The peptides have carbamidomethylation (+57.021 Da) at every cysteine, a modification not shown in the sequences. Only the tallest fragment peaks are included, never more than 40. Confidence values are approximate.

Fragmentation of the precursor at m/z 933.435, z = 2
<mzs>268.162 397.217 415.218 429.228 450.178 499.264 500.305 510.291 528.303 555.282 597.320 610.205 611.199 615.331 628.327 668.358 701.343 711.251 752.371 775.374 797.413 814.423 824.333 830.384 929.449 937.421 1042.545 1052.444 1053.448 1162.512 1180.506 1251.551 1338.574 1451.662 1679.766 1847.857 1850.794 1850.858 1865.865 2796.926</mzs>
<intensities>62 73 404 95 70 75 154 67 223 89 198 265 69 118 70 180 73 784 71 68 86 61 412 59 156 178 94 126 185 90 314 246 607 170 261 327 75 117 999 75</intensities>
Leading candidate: VSVEISAQDLLTCCDR
Est. probability: 0.99
Modifications: only the fixed ones
Monoisotopic mass: 1864.8659 Da
Intensity explained: 81%
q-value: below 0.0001
Neutral mass: 1864.855 Da
Order not fixed by the main ion series: V1-S2, V3-E4, C14-R16
Interpreted peaks: y3 at 450.178, y4 at 610.205, y5 at 711.251, y6 at 824.333, y7 at 937.421, y8 at 1052.444, y9 at 1180.506, y10 at 1251.551, y11 at 1338.574, y12 at 1451.662, y14 at 1679.766, b4 at 415.218, b5 at 528.303, b6 at 615.331, b8 at 814.423, b9 at 929.449, b10 at 1042.545, y9-H2O at 1162.512, b3-H2O at 268.162, b5-H2O at 510.291, b6-H2O at 597.320, b7-H2O at 668.358, b8-NH3 at 797.413, a5 at 500.305, prec at 1865.865

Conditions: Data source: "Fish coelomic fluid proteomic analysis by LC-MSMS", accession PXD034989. Digested with trypsin. Source instrument: timsTOF Pro.